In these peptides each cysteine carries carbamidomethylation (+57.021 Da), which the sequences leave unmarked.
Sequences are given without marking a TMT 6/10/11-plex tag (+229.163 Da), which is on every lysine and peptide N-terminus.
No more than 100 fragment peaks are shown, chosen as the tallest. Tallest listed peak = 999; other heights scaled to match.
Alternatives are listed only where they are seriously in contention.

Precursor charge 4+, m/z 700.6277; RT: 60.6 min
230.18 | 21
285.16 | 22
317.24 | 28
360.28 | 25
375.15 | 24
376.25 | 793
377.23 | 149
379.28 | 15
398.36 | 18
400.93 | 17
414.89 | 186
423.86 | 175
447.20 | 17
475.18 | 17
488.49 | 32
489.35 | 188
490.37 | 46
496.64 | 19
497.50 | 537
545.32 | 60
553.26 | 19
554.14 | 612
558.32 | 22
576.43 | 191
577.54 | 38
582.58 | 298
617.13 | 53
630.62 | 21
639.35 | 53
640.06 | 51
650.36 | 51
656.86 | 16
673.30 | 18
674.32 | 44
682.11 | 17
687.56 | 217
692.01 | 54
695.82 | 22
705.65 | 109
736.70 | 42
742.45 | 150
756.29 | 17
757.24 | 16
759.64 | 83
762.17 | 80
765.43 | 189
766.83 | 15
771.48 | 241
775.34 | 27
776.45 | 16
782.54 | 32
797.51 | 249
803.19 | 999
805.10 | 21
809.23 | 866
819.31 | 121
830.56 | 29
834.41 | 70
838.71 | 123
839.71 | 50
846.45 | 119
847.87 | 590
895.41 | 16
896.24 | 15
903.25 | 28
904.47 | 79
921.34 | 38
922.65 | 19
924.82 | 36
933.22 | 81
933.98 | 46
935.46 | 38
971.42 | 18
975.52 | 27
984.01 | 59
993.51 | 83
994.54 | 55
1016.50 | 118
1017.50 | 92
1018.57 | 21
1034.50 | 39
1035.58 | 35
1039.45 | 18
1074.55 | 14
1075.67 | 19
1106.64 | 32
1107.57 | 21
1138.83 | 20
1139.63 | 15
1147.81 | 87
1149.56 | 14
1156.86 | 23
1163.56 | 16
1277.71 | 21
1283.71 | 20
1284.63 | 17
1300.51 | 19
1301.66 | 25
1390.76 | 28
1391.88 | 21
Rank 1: SPPYTAFLGNLPYDVTEESIK
Match confidence: 0.99
Formula: C124[13C]8H201N25[15N]2O39
Calculated monoisotopic mass: 2798.4784 Da
Backbone bonds with an ion: 15 of 20
Protein: Eukaryotic translation initiation factor 4B (EIF4B, P23588)
Position in protein: 93-113
Protein's organism: Homo sapiens
Neutral mass: 2798.482 Da
Fragment ions: b1 = 317.24, y1 = 376.25, y1 M+1 = 377.23, b6 2+ = 423.86, y2 = 489.35, y2 M+1 = 490.37, b7 2+ = 497.50, b8 2+ = 554.14, y3-H2O = 558.32, y3 = 576.43, y3 M+1 = 577.54, b9 2+ = 582.58, b10 2+ = 639.35, b4 = 674.32, y10 2+ = 705.65, b5 = 775.34, b5 M+1 = 776.45, y12 2+ = 819.31, y5 = 834.41, b6 = 846.45, y13 2+ = 847.87, b15 2+ = 933.22, y6 = 935.46, b7-H2O = 975.52, b7 = 993.51, b7 M+1 = 994.54, y7-H2O = 1016.50, y7-H2O M+1 = 1017.50, y7 = 1034.50, b8 = 1106.64, b8 M+1 = 1107.57, b10 = 1277.71, b11 = 1390.76, b11 M+1 = 1391.88

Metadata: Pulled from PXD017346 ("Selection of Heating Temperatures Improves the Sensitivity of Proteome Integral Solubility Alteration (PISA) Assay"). Taxon: Homo sapiens. Recorded for this sample: material: cell line lysate. For digestion, trypsin was used. Instrument = Orbitrap Fusion; fragmentation = CID. MS2 resolution: low (0.5 m/z tolerance).